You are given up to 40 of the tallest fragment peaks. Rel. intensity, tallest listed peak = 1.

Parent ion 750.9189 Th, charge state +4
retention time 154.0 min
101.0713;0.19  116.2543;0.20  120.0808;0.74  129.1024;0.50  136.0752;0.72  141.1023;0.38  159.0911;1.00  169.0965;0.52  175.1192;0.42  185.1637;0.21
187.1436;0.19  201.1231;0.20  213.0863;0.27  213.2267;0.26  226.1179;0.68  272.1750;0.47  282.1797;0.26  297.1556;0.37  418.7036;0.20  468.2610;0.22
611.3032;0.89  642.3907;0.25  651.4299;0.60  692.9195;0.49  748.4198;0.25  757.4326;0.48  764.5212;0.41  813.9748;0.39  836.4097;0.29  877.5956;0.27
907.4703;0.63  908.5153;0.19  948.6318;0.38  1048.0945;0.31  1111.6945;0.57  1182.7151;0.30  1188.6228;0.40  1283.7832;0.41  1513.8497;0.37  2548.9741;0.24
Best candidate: SPTEPVPQAPALWIETTAYALLHLLLR
Confidence: very strong
Other possibilities: none
PTMs: none
Share of listed intensity explained: 70%
Cleavages seen: 14 of 26
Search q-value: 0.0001
Labelled peaks:
- 159.09: immonium W
- 611.30: b(6)
- 136.08: immonium Y
- 226.12: int(PQ)
- 651.43: y(5)
- 1111.69: y(9)
- 169.10: int(AP)
- 692.92: y(12)^2
- 757.43: y(13)^2
- 175.12: y(1)
- 764.52: y(6)
- 1283.78: y(11)
- 1188.62: b(12)
- 813.97: y(14)^2
- 948.63: y(8)
- 141.10: int(AP-CO)
- 1513.85: y(13)
- 297.16: int(PQA)
- 1182.72: y(10)
- 836.41: b(8)
- 877.60: y(7)
- 282.18: int(PAL)
- 642.39: y(11)^2
- 468.26: int(PALW)
- 101.07: immonium Q

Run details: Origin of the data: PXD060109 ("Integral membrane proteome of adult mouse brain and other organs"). Organism: Mus musculus. Peptides were generated by digestion with trypsin.